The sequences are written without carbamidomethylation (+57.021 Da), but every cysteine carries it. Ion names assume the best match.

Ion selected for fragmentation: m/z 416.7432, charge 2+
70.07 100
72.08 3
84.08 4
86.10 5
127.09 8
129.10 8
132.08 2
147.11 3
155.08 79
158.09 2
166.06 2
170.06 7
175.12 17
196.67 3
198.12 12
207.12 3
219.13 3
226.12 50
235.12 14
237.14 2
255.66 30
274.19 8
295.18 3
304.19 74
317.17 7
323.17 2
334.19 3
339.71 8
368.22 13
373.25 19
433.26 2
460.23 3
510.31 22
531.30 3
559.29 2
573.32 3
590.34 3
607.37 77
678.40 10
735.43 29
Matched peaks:
175.12: y_1+ +R
274.19: y_2+ +V
373.25: y_3+ +V
510.31: y_4+ +H
255.66: y_4++
607.37: y_5+ +P
304.19: y_5++
678.40: y_6+ +A
339.71: y_6++
735.43: y_7+ +G
368.22: y_7++
155.08: b_2+ +PG
226.12: b_3+ +A
323.17: b_4+ +P
460.23: b_5+ +H
559.29: b_6+ +V
158.09: y_1-NH3+
590.34: y_5-NH3+
127.09: a_2+
198.12: a_3+
295.18: a_4+
531.30: a_6+
207.12: int(PH-CO)
235.12: int(PH)
237.14: int(HV)
334.19: int(PHV)
433.26: int(PHVV)
70.07: imm. P
72.08: imm. V
Proposed peptide: PGAPHVVR (99%)
PTMs: none
Mass error: +0.4 ppm
Protein: DNA ligase (SMACR_00082, A0A8S8ZKB7)
Residues: 803-810
Protein's organism: Sordaria macrospora
Measured neutral mass: 831.472 Da
Cleavage: one end was not made by the enzyme
Residues the ladder does not order: none

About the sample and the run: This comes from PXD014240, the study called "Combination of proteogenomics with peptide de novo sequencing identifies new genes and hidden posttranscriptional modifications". organism=Sordaria macrospora. Conditions of this sample: strain: R19027 (wild type); genotype: wild type; genome: PRJNA391581; material: mycelium; time: 7 days; medium: BMM liquid medium; method: trypsin digestion, pH 8. Proteins were proteolysed with trypsin.